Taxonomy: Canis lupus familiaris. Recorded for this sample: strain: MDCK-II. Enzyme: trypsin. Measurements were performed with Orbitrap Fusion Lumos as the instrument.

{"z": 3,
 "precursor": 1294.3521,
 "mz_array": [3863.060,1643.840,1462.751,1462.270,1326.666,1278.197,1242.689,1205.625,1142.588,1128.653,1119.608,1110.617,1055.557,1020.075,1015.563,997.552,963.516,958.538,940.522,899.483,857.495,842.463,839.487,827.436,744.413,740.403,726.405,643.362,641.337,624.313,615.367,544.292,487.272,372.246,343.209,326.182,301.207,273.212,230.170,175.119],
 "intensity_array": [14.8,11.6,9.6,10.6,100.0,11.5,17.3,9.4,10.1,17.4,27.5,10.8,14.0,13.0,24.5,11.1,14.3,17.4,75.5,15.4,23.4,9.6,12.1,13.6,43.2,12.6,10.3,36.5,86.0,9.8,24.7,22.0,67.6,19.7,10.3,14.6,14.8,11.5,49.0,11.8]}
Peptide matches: {"(tmt)-AADGVTLTGINQTGDQALQNK(tmt)PSSDLSVPSNPAR": "99%"}
Elemental formula: C158[13C]8H276N46[15N]2O58 | Calculated monoisotopic mass: 3880.0332 Da | Matched intensity: 96% | Bonds covered: 25 of 33 | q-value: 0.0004 | Species: Canis lupus | Observed mass: 3880.034 Da
Fragment ions: 175.119 is y1, 343.209 is y3, 641.337 is y6, 740.403 is y7, 827.436 is y8, 940.522 is y9, 1055.557 is y10, 1142.588 is y11, 1326.666 is y13, 842.463 is y14(2+), 899.483 is y15(2+), 963.516 is y16(2+), 1119.608 is y19(2+), 1205.625 is y21(2+), 1462.270 is y26(2+), 301.207 is b1, 372.246 is b2, 487.272 is b3, 544.292 is b4, 643.362 is b5, 744.413 is b6, 857.495 is b7, 958.538 is b8, 1015.563 is b9, 1128.653 is b10, 1242.689 is b11, 1643.840 is b15, 1278.197 is b21(2+), 326.182 is y3-NH3, 624.313 is y6-NH3, 726.405 is b6-H2O, 839.487 is b7-H2O, 997.552 is b9-H2O, 1462.751 is b25-NH3(2+), 273.212 is a1, 615.367 is a5, 230.170 is intact tag